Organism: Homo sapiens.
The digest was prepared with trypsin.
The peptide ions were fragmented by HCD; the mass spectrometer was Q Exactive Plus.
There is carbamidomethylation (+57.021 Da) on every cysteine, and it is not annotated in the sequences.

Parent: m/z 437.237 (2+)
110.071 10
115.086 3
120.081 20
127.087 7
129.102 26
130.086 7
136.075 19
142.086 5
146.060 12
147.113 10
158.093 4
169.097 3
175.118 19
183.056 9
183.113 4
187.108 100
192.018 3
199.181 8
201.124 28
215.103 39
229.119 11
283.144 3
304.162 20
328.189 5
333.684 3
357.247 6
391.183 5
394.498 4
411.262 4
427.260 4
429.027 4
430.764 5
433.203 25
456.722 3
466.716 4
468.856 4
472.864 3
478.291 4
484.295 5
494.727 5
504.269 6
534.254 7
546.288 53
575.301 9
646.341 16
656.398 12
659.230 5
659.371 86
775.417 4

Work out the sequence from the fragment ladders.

Precursor at m/z 437.237 and 2+, hence neutral mass 872.459 Da.

y ladder, starting at 19.018 for water plus a proton, read from the C-terminus:
y1 175.118: +156.100 = R
y2 304.162: +129.044 = E
y3 433.203: +129.041 = E
y4 546.288: +113.085 = L/I
y5 659.371: +113.083 = L/I
The last y ion falls 214.10 short of MH+, which corresponds to tentatively D + V, order unknown

For the b series, read from the N-terminus and start from a proton (1.007):
b2 215.103: +214.096 = tentatively D + V, order unknown
b3 328.189: +113.086 = L/I

What the steps support is {214.096}LLEER; they leave the rest open. L is written for L/I.

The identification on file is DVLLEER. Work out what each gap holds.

DV accounts for the 214.096 gap (calc. 214.095).
The peptide's calculated mass is 872.460 Da.

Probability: 98%
Peaks accounted for: 175.118 y1; 304.162 y2; 433.203 y3; 546.288 y4; 659.371 y5; 215.103 b2; 328.189 b3; 158.093 y1-NH3; 187.108 a2